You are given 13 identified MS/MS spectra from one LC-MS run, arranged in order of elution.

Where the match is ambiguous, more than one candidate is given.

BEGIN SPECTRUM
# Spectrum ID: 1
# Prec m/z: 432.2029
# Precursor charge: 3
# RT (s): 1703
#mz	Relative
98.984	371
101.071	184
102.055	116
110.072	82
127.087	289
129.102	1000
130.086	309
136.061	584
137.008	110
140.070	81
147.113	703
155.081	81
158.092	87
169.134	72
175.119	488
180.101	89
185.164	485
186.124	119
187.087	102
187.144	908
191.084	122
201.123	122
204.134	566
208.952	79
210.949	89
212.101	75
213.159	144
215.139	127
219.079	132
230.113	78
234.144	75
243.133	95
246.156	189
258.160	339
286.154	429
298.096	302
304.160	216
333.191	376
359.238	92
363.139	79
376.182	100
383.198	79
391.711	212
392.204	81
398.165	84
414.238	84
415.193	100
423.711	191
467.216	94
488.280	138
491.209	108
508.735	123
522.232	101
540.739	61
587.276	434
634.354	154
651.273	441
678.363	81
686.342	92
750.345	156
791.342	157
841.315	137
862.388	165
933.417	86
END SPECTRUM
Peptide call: TLM[Oxidation]AAGDKDGDGK
Assignment confidence: confident
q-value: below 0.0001
Neutral mass: 1293.587 Da
Fragment matches:
mz,ion
129.102,y1-H2O
130.086,y1-NH3
147.113,y1
186.124,y2-H2O
187.144,a2
204.134,y2
215.139,b2
376.182,y4
467.216,y10 2+
491.209,y5
508.735,y11-CH4SO 2+
540.739,y11 2+
862.388,y9
933.417,y10

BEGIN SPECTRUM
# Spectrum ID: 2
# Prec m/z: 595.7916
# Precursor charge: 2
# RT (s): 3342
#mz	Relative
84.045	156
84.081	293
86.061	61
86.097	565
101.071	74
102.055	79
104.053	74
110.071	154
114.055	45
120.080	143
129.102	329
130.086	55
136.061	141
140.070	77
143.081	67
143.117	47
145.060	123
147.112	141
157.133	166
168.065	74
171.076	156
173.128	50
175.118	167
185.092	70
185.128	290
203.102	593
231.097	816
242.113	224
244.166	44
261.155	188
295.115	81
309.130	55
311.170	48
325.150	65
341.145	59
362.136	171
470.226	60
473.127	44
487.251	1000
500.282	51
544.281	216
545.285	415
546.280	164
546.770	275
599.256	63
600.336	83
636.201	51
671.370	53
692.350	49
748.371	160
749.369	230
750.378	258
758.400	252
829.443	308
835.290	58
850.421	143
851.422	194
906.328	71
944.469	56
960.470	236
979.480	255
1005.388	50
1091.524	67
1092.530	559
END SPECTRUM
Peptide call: TEMASALPENK
Assignment confidence: confident
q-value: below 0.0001
Neutral mass: 1189.569 Da
Fragment matches:
mz,ion
84.045,Imm-E-H2O
84.081,Imm-K-NH3
86.097,Imm-L/I
102.055,Imm-E
104.053,Imm-M
129.102,y1-H2O
130.086,y1-NH3
147.112,y1
157.133,internal-AL-CO
185.128,internal-AL
203.102,a2
231.097,b2
261.155,y2
341.145,internal-PEN
362.136,b3
470.226,y4-NH3
487.251,y4
600.336,y5
671.370,y6
758.400,y7
829.443,y8
960.470,y9

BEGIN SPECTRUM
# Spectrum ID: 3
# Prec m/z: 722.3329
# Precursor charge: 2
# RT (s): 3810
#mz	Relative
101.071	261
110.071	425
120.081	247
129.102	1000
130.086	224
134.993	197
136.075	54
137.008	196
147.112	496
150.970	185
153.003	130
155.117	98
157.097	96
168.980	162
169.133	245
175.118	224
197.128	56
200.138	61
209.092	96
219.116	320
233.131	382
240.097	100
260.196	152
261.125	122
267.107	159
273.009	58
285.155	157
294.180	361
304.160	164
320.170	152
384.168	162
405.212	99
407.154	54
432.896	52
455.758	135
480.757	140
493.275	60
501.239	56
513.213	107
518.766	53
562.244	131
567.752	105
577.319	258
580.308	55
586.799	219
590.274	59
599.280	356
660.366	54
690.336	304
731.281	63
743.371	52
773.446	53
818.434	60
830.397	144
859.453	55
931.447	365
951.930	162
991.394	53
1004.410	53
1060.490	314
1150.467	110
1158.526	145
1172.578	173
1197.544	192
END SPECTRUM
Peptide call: M[Oxidation]VHETSYSAQFK
Assignment confidence: confident
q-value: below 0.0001
Neutral mass: 1442.651 Da
Fragment matches:
mz,ion
101.071,Imm-Q
110.071,Imm-H
120.081,Imm-F
129.102,y1-H2O
130.086,y1-NH3
136.075,Imm-Y
147.112,y1
219.116,a2
294.180,y2
320.170,b3-CH4SO
384.168,b3
405.212,y3-NH3
493.275,y4
513.213,b4
580.308,y5
590.274,y10-H2O 2+
599.280,y10 2+
743.371,y6
830.397,y7
931.447,y8
1004.410,b9-H2O
1060.490,y9
1150.467,b10
1197.544,y10

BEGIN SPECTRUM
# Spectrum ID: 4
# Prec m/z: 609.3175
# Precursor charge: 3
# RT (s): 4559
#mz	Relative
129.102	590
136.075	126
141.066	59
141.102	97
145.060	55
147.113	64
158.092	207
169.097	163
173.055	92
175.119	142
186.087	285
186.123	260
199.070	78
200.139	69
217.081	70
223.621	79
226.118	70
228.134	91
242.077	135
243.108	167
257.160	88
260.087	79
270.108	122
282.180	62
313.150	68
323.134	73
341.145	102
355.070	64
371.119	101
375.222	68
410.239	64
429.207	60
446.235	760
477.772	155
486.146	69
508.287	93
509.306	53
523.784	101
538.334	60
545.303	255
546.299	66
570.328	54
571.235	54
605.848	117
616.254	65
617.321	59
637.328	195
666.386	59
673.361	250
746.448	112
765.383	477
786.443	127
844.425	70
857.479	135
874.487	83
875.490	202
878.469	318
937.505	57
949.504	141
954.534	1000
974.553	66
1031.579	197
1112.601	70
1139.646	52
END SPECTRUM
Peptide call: DGSENLAGKPALQVPSSR
Assignment confidence: confident
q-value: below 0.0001
Neutral mass: 1824.931 Da
Fragment matches:
mz,ion
141.102,internal-PA-CO
145.060,a2
158.092,y1-NH3
169.097,internal-PA
173.055,b2
175.119,y1
186.123,internal-GK
199.070,internal-SE-H2O
200.139,internal-NL-CO
217.081,internal-SE
223.621,y4 2+
228.134,internal-NL
242.077,b3-H2O
257.160,internal-AGK
260.087,b3
282.180,internal-PAL
371.119,b4-H2O
410.239,internal-PALQ
429.207,y4-NH3
446.235,y4
477.772,y9 2+
486.146,b5-NH3
509.306,internal-PALQV
545.303,y5
570.328,y11 2+
605.848,y12 2+
616.254,b6
673.361,y6
786.443,y7
857.479,y8
937.505,y9-NH3
954.534,y9
1139.646,y11

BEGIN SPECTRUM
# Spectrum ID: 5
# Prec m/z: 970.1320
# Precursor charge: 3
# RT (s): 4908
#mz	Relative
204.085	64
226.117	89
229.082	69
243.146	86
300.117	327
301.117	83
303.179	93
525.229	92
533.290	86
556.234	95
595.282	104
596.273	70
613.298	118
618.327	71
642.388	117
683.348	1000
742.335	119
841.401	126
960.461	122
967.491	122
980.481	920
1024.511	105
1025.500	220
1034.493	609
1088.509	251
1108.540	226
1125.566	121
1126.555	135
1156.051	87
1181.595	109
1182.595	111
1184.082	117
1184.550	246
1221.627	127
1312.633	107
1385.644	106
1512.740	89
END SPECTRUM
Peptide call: [Acetyl]-ADANKAEVPGATGGDGPHLQPAEPPGEQR
Assignment confidence: fairly confident
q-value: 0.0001
Neutral mass: 2907.374 Da
Fragment matches:
mz,ion
226.117,internal-QP
229.082,b2
243.146,internal-NK
300.117,b3
301.117,internal-DAN
303.179,y2
525.229,b5-NH3
595.282,b6-H2O
596.273,b6-NH3
613.298,b6
683.348,y6
742.335,b7
841.401,b8
980.481,y9
1025.500,y21-H2O 2+
1034.493,y21 2+
1108.540,y10
1184.082,y24 2+
1221.627,y11
1512.740,y14

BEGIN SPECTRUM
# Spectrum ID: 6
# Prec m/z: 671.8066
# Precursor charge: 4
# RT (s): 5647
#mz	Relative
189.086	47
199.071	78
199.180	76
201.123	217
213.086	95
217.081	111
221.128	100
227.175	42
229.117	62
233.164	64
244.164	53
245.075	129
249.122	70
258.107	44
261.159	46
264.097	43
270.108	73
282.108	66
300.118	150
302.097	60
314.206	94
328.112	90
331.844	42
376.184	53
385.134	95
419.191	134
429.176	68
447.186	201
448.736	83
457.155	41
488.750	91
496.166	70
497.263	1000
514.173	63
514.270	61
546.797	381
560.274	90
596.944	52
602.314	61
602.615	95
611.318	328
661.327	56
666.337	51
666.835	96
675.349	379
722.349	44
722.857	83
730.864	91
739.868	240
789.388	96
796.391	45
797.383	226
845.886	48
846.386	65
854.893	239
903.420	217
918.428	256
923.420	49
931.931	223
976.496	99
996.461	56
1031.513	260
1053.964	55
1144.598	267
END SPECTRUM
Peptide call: ESTFLDEGPDDEQEVPPREHTTR
Assignment confidence: confident
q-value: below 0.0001
Neutral mass: 2683.197 Da
Fragment matches:
mz,ion
189.086,a2
199.071,b2-H2O
201.123,internal-LD-CO
213.086,internal-PD
217.081,b2
221.128,internal-TF-CO
229.117,internal-LD
233.164,internal-FL-CO
245.075,internal-DE
249.122,internal-TF
258.107,internal-EQ
261.159,internal-FL
270.108,internal-GPD
300.118,b3-H2O
302.097,internal-DEG
328.112,internal-PDD
331.844,y8 3+
376.184,internal-FLD
385.134,internal-GPDD
447.186,b4-H2O
448.736,y7 2+
457.155,internal-PDDE
488.750,y8-NH3 2+
497.263,y8 2+
514.270,y4
546.797,y9 2+
560.274,b5-H2O
602.314,y10-H2O 2+
602.615,y15 3+
611.318,y10 2+
666.337,y11-H2O 2+
666.835,y11-NH3 2+
675.349,y11 2+
730.864,y12-H2O 2+
739.868,y12 2+
797.383,y13 2+
845.886,y14-H2O 2+
846.386,y14-NH3 2+
854.893,y14 2+
903.420,y15 2+
923.420,y16-NH3 2+
931.931,y16 2+
976.496,y8-NH3
996.461,y17 2+
1053.964,y18 2+

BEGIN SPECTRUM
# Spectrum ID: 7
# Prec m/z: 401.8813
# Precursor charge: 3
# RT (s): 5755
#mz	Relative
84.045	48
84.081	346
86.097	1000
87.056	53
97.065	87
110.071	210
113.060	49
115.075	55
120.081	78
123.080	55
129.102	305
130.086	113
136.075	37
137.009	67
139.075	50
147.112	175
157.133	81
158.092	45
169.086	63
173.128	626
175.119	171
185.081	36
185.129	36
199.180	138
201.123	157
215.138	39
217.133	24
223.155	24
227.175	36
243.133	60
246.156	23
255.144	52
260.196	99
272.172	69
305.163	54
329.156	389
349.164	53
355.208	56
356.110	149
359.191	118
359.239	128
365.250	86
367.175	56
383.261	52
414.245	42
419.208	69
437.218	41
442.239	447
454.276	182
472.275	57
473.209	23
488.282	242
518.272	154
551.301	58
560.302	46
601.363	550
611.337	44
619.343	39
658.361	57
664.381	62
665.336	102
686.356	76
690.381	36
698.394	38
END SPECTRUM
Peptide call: RGDLPFVM[Oxidation]PR
Assignment confidence: confident
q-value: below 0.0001
Neutral mass: 1202.622 Da
Fragment matches:
mz,ion
86.097,Imm-L/I
120.081,Imm-F
158.092,y1-NH3
175.119,y1
255.144,y2-NH3
272.172,y2
329.156,b3
355.208,y3-CH4SO
414.245,a4
419.208,y3
442.239,b4
454.276,y4-CH4SO
518.272,y4
658.361,a6
665.336,y5
686.356,b6
698.394,y6-CH4SO

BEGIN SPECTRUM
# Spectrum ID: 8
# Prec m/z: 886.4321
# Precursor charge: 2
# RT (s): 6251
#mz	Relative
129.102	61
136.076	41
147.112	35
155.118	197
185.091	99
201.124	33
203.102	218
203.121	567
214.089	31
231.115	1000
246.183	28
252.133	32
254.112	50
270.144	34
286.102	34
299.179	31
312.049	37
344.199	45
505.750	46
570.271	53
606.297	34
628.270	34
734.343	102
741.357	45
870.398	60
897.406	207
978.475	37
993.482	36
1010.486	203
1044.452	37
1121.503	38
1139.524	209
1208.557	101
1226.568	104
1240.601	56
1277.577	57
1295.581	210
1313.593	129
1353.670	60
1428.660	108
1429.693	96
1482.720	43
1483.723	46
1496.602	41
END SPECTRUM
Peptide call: VMIPTAPHTEYIESSP
Assignment confidence: fairly confident
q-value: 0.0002
Neutral mass: 1770.850 Da
Fragment matches:
mz,ion
136.076,Imm-Y
185.091,y2-H2O
203.102,y2
203.121,a2
231.115,b2
252.133,internal-PTA-H2O
270.144,internal-PTA
344.199,b3
628.270,internal-PHTEY
741.357,internal-PHTEYI
1044.452,y9-H2O
1240.601,b11
1313.593,y12-H2O
1353.670,b12
1428.660,y13
1482.720,b13
1483.723,b13 isotope

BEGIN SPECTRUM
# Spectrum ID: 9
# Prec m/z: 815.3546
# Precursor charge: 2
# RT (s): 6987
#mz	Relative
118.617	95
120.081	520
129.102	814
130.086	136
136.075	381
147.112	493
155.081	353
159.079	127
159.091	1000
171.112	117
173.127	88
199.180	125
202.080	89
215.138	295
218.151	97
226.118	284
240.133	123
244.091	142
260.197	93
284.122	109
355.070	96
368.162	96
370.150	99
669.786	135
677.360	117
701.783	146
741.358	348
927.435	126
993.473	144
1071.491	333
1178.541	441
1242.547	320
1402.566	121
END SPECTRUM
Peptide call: NSWGEEWGM[Oxidation]GGYIK
Assignment confidence: fairly confident
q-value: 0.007
Neutral mass: 1628.695 Da
Fragment matches:
mz,ion
129.102,y1-H2O
130.086,y1-NH3
136.075,Imm-Y
147.112,y1
159.091,Imm-W
202.080,b2
260.197,y2
370.150,b3-H2O
677.360,y7-CH4SO
741.358,y7
927.435,y8
1178.541,y11-CH4SO
1242.547,y11

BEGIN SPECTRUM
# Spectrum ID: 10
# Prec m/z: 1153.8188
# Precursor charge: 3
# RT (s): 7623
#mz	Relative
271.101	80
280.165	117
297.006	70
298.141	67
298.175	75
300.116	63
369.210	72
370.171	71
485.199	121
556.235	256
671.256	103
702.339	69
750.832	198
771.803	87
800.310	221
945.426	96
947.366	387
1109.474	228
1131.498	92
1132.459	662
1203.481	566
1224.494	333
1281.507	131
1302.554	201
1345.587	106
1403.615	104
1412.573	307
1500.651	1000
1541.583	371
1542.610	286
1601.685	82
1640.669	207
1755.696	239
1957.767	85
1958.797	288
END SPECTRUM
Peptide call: TEDSVRTYEDGM[Oxidation]EVETTPTVAGQFEDADVDH
Assignment confidence: fairly confident
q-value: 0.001
Neutral mass: 3458.435 Da
Fragment matches:
mz,ion
271.101,y2
280.165,internal-PTV-H2O
298.175,internal-PTV
369.210,internal-PTVA
370.171,y3
485.199,y4
556.235,y5
671.256,y6
750.832,y14 2+
800.310,y7
947.366,y8
1132.459,y10
1203.481,y11
1302.554,y12
1403.615,y13
1500.651,y14
1601.685,y15

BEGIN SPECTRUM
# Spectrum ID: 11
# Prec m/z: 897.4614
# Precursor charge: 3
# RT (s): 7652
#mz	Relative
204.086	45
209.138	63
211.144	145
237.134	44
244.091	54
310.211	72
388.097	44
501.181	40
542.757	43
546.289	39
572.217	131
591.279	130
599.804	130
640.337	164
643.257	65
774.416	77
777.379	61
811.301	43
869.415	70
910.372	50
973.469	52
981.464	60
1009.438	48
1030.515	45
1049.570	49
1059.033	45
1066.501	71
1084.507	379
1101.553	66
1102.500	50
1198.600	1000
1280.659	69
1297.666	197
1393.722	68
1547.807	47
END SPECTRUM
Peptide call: LPGDHSYVSQPLVVPADQQLELER
Assignment confidence: fairly confident
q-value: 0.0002
Neutral mass: 2689.362 Da
Fragment matches:
mz,ion
211.144,b2
244.091,internal-DQ
310.211,internal-PLV
542.757,b10 2+
546.289,y4
591.279,b11 2+
599.804,y10 2+
640.337,y11-H2O 2+
869.415,b8
1030.515,y8
1066.501,b10-H2O
1084.507,b10
1101.553,y9
1198.600,y10
1280.659,y11-NH3
1297.666,y11
1393.722,b13

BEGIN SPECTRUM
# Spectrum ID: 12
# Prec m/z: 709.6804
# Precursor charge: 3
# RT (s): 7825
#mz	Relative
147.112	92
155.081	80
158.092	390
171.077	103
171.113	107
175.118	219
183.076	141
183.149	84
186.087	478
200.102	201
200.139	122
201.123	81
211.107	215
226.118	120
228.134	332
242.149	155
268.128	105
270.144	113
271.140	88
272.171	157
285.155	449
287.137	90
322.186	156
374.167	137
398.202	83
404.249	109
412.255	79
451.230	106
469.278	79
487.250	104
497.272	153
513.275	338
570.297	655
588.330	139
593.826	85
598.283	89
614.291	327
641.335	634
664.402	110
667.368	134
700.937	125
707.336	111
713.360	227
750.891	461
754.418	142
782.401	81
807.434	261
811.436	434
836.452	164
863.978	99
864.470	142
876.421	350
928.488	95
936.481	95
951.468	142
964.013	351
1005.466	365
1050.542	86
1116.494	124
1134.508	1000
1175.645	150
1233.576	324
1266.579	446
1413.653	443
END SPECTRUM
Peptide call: VQSTANIFGDEEGDLFKEK
Assignment confidence: fairly confident
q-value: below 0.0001
Neutral mass: 2126.019 Da
Fragment matches:
mz,ion
147.112,y1
200.139,a2
211.107,b2-NH3
228.134,b2
398.202,b4-H2O
404.249,y3
487.250,b5
664.402,y5
707.336,y12 2+
836.452,y7
1005.466,y18-H2O 2+
1266.579,y11
1413.653,y12
Likely interfering peptide: NAVEEYVYEFR/2 at m/z 709.83, with y1 175.118, b2 186.087, b3 285.155, y2 322.186, y3 451.230, y4 614.291, y5 713.360, y6 876.421, y8 1134.508, y9 1233.576

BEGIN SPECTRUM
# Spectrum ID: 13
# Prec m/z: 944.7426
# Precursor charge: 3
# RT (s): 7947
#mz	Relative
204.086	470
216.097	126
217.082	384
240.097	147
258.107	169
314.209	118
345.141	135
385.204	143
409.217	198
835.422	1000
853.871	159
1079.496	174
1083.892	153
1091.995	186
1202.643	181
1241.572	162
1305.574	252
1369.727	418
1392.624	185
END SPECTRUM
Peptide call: SEQSSMSIEFGQESPEHSLAM[Oxidation]DFSR
Assignment confidence: fairly confident
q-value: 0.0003
Neutral mass: 2831.206 Da
Fragment matches:
mz,ion
217.082,b2
345.141,b3
409.217,y3
853.871,y15 2+
1079.496,y9
1091.995,y19 2+
1305.574,y11
1392.624,y12

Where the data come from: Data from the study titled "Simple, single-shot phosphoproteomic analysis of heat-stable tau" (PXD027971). Species in the dataset: Macaca mulatta and Rattus norvegicus. Sample conditions: material: dorsolateral prefrontal cortex; time: 15.5 years of age; age group: young; extract: heat-stable fraction, total lysate (unenriched). Digestion: trypsin. Instrument for these spectra: Q Exactive.